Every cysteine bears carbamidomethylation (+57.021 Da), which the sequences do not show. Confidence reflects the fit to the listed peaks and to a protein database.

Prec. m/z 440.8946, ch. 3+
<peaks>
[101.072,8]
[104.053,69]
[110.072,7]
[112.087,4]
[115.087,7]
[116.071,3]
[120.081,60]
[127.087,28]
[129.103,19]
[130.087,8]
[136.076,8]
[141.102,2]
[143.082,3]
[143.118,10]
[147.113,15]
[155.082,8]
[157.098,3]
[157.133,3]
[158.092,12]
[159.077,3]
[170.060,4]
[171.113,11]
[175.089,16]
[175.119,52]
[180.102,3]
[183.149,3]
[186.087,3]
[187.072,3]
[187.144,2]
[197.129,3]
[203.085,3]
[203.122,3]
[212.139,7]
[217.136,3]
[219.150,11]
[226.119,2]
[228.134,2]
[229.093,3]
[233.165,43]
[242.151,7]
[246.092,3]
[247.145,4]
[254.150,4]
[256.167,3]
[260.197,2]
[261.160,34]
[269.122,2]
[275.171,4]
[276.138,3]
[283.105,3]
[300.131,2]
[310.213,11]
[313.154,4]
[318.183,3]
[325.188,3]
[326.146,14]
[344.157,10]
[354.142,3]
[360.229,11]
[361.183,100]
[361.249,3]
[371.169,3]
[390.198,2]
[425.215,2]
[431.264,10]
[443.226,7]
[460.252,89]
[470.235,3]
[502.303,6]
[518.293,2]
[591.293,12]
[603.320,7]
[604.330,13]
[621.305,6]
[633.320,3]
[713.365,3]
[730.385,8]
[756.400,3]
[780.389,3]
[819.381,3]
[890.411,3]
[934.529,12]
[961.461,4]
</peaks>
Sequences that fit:
  LFVAANNMVGER - 99%
Mods: none
Theoretical neutral mass: 1319.6656 Da
Explained intensity: 71%
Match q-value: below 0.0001
Protein's organism: Paracoccus denitrificans
Measured neutral mass: 1319.662 Da
Residues the ladder does not order: L1-F2, G10-E11
Labelled peaks:
immonium M	104.053
immonium R-NH3	112.087
int AA-CO	115.087
immonium F	120.081
int VG-CO	129.103
int AA	143.082
int VA-CO	143.118
int VG	157.098
y1-NH3	158.092
int GE-CO	159.077
int VA	171.113
y1	175.119
int AN	186.087
int GE	187.072
int FV-CO	219.150
int NN	229.093
a2	233.165
int VAA	242.151
int NM	246.092
int FV	247.145
b2	261.160
int ANN	300.131
int FVA	318.183
y3-NH3	344.157
b3	360.229
y3	361.183
int AANN	371.169
b4	431.264
y4-NH3	443.226
y4	460.252
b5	502.303
y5	591.293
b7-NH3	713.365
b7	730.385
y7	819.381
y8	890.411
y9	961.461

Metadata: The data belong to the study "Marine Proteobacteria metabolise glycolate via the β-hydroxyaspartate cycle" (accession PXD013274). Sample: Paracoccus denitrificans PD1222. The sample: strain: PD1222; material: cells; time: mid-exponential phase; extract: SDS lysate, tryptic peptides (SP3). enzyme=trypsin. The instrument was Q Exactive.